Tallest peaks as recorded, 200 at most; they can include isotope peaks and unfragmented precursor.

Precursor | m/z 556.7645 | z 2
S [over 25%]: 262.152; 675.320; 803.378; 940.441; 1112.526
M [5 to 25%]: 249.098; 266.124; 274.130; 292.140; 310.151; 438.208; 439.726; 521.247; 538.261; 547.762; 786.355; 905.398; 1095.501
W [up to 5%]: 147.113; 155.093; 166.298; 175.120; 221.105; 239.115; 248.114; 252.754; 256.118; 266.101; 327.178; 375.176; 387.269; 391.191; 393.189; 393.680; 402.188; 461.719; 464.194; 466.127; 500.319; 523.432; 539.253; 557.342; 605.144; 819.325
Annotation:
175.120,y1
221.105,int TH-18
239.115,int TH
262.152,y2
266.124,int HQ
292.140,b3-18
310.151,b3
391.191,y3
393.189,y6-18(2+)
393.680,y6-17(2+)
402.188,y6(2+)
438.208,b4
461.719,y7-18(2+)
521.247,y8(2+)
538.261,y4
547.762,p-18(2+)
675.320,y5
786.355,y6-17
803.378,y6
940.441,y7
1112.526,p
Ranked matches: {"ATHQHFESR": "secure"}
Bond coverage: 8 of 8 | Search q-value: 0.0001 | Neutral mass: 1111.514 Da | Peptide ends: one end was not made by the enzyme | Residues whose order the peaks leave open: none

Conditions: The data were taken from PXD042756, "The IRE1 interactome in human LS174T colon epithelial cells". Species of origin: Homo sapiens. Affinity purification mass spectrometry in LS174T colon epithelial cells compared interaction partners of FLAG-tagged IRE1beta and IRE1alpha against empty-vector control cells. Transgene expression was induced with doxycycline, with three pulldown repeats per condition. Experimental condition: strain: LS174T; material: colon epithelial cell line. Protein cleavage by trypsin. The data come from Q Exactive. Peaks come from MaxQuant's processed lists, in which most multiply charged fragments are given as 1+.